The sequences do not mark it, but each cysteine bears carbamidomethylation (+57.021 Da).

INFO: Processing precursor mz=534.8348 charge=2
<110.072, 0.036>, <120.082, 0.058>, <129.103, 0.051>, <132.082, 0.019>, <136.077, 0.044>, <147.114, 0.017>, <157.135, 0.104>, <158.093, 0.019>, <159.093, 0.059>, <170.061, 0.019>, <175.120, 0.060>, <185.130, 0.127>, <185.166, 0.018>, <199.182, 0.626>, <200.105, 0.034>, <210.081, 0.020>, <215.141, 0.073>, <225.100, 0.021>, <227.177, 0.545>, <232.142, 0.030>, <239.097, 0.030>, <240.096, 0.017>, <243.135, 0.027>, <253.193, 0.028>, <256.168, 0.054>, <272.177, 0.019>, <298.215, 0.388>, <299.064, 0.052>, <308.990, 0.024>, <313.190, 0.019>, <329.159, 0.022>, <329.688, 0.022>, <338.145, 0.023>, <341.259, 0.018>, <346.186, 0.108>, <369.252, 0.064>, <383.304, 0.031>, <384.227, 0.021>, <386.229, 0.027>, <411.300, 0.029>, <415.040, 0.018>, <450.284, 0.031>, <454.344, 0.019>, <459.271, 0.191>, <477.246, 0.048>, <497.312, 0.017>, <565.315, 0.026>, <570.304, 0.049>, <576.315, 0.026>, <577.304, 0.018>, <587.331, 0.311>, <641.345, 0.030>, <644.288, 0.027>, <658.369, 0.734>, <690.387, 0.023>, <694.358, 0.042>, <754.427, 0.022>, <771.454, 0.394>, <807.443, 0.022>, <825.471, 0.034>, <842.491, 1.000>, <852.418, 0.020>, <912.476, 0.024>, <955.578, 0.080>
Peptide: LLALAQLNGR [99%]
Molecular formula: C47H85N15O13
Precursor mass error: +9.3 ppm
Cleavages seen: 9 of 9
Organism: Homo sapiens
Measured neutral mass: 1067.655 Da
Fragment assignments:
internal LA-CO 157.135
y(1)-NH3 158.093
y(1) 175.120
internal LA 185.130
a(2) 199.182
internal AQ 200.105
b(2) 227.177
y(2) 232.142
internal ALA 256.168
b(3) 298.215
internal LAQ 313.190
y(3)-NH3 329.159
y(6)^2 329.688
y(3) 346.186
internal LALA 369.252
a(4) 383.304
internal ALAQ 384.227
y(7)^2 386.229
b(4) 411.300
y(4) 459.271
y(5)-NH3 570.304
y(5) 587.331
y(6)-NH3 641.345
y(6) 658.369
y(7)-NH3 754.427
y(7) 771.454
y(8)-NH3 825.471
y(8) 842.491
y(9) 955.578

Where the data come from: The sample was taken from Homo sapiens. Fragment ions were generated by HCD.